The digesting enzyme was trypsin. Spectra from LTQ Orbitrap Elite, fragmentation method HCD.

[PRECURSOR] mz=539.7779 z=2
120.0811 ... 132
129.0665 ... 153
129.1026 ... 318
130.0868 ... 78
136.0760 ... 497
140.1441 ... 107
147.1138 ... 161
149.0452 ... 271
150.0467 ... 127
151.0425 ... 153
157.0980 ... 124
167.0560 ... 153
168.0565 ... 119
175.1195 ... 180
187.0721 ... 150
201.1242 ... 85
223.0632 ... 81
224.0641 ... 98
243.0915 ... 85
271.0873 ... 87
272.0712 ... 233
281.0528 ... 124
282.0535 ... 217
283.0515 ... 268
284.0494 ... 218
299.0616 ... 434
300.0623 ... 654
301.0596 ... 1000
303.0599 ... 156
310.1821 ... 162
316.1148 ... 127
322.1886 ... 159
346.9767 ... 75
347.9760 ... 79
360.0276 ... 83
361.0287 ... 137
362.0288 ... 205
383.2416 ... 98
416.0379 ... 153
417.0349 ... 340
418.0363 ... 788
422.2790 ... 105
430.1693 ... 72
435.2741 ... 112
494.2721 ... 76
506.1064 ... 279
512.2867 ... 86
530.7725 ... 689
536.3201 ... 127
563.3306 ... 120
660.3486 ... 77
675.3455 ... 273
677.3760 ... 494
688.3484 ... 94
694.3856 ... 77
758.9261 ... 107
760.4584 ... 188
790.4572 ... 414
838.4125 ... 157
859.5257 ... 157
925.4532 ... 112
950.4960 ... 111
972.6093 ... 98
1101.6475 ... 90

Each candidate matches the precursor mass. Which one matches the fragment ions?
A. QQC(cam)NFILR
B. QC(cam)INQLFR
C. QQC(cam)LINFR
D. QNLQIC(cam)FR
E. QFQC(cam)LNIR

B fits best. Matched b and y ion counts: 2 for A, 7 for B, 3 for C, 3 for D and 2 for E.

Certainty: firm
Ions assigned: 120.0811 [imm. F]; 175.1195 [y1]; 271.0873 [b2-H2O]; 272.0712 [b2-NH3]; 322.1886 [y2]; 435.2741 [y3]; 530.7725 [parent-H2O++]; 563.3306 [y4]; 660.3486 [y5-NH3]; 677.3760 [y5]; 790.4572 [y6]; 950.4960 [y7]